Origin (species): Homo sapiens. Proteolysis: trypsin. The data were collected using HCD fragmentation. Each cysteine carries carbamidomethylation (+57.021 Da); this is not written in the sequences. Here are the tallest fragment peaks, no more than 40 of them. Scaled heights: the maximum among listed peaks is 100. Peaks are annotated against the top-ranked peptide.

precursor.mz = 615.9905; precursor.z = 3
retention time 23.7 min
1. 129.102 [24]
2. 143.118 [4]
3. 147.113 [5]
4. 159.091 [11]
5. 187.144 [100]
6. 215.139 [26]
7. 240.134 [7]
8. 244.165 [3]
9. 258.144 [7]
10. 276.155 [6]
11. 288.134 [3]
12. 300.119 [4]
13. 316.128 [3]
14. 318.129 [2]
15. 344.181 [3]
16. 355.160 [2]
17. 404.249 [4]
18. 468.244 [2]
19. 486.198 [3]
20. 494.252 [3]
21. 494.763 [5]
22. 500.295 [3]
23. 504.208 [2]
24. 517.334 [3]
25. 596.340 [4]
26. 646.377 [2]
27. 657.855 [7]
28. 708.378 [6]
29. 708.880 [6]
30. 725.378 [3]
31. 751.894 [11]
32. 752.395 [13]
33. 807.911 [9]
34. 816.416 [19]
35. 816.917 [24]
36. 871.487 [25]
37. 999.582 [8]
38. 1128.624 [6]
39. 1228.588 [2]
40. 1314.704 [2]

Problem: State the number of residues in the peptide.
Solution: 15 amino acid residues.

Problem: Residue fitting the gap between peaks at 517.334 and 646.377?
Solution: The peaks are 129.043 apart, matching glutamate (E) with residue mass 129.043.

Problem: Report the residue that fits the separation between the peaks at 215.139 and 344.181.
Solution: The residue mass of glutamate (E) is 129.043, which matches the gap of 129.042.

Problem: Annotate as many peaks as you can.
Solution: y1 +K = 147.113 | y2 +E = 276.155 | y3 +K = 404.249 | y4 +L = 517.334 | y5 +E = 646.377 | y7 +PQ = 871.487 | y8 +K = 999.582 | y8^2 = 500.295 | y9 +E = 1128.624 | y10 +W = 1314.704 | y10^2 = 657.855 | y11^2 +T = 708.378 | y12^2 +S = 751.894 | y13^2 +E = 816.416 | b2 +TL = 215.139 | b3 +E = 344.181 | y1-H2O = 129.102 | y2-H2O = 258.144 | a2 = 187.144 | internal-TW = 288.134 | internal-EST-H2O = 300.119 | internal-WE = 316.128 | internal-EST = 318.129 | internal-PQE = 355.160 | internal-PQEL = 468.244 | internal-ESTW = 504.208 | internal-PQELK = 596.340 | internal-PQELKE = 725.378 | Imm-W = 159.091 | y11^2+i = 708.880 | y12^2+i = 752.395 | y13^2+i = 816.917

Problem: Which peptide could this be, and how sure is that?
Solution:
1. TLESTWEKPQELKEK 0.99

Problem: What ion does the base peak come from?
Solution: The signal at m/z 187.144 is annotated a2: the first 2 residues (TL), charge 1+, minus CO.